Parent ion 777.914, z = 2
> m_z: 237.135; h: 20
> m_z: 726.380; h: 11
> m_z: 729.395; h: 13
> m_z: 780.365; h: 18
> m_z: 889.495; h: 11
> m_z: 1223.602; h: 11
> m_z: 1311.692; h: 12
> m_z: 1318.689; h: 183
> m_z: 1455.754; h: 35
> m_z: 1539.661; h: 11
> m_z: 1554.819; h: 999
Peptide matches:
- VHPEGK(hib)FVVDVDK, outside chance
- VHPEGKFVVDVDK(hib), outside chance
The doubt is over which residue is modified.
Assigned peaks for the first candidate:
237.135 → b2+
1318.689 → y11+
1455.754 → y12+
1554.819 → prec+

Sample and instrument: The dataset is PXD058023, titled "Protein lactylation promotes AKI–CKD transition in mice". Source organism: Mus musculus. Experimental condition: material: kidney. Proteins were cut into peptides with trypsin. Spectra were acquired on timsTOF Pro. These are deconvoluted peaks, so an ion of higher charge, the precursor included, can appear at its 1+ m/z.